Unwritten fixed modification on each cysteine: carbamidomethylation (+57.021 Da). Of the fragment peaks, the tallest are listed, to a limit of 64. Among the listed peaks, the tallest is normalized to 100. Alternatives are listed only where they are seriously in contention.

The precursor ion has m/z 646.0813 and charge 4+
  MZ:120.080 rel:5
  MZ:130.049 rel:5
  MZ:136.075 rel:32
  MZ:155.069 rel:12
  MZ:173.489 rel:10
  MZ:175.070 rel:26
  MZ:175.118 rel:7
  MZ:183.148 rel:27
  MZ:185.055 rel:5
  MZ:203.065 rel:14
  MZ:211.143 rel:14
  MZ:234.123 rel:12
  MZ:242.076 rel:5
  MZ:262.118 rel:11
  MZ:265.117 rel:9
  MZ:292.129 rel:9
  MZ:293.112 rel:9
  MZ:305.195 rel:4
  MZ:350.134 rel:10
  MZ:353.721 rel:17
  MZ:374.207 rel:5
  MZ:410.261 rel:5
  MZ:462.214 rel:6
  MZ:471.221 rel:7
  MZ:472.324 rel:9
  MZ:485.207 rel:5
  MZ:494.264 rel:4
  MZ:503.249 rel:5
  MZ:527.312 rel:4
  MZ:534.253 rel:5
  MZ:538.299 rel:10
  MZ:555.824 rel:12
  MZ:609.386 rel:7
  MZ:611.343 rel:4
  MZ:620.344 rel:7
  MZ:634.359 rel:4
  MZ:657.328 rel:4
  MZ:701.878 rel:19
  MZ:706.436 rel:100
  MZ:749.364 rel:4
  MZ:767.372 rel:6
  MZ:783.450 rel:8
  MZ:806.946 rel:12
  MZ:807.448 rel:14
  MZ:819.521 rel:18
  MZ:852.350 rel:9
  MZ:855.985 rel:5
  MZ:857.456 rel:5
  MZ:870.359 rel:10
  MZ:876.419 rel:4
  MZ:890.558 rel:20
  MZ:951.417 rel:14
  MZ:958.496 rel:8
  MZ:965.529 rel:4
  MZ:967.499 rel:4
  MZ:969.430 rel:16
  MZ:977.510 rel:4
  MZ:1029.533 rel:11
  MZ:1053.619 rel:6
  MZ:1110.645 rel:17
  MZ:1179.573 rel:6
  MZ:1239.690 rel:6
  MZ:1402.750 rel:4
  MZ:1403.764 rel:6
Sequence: DSGDGVTHTVPIYEGYALPHAILR - 99%
Calculated monoisotopic mass: 2580.2973 Da
Error: -0.4 ppm
Matched intensity: 78%
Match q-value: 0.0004
Neutral mass: 2580.296 Da
Specificity: one end was not made by the enzyme
Order not fixed by the main ion series: D1-S2, G3-T9, P11-I12, A21-L23
Fragment matches: 136.08: Imm-Y | 175.07: a2 | 175.12: y1 | 183.15: PI-CO internal | 185.06: b2-H2O | 203.07: b2 | 211.14: PI internal | 242.08: b3-H2O | 265.12: YE-CO internal | 292.13: GYA internal | 293.11: YE internal | 305.20: y5++ | 350.13: YEG internal | 353.72: y6++ | 374.21: PIY internal | 410.26: y7++ | 472.32: y4 | 503.25: PIYE internal | 527.31: y9++ | 538.30: y14+++ | 555.82: y10++ | 609.39: y5 | 611.34: y11-H2O++ | 620.34: y11++ | 701.88: y12++ | 706.44: y6 | 806.95: y14++ | 807.45: y14++ M+1 | 819.52: y7 | 852.35: b9-H2O | 870.36: b9 | 890.56: y8 | 951.42: b10-H2O | 969.43: b10 | 1053.62: y9 | 1110.65: y10 | 1179.57: b12 | 1239.69: y11 | 1402.75: y12 | 1403.76: y12 M+1

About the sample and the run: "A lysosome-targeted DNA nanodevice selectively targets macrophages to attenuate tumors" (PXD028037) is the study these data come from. The origin of the sample is Mus musculus. The proteins were cleaved with trypsin. How were the spectra acquired? On Orbitrap Fusion Lumos, using HCD.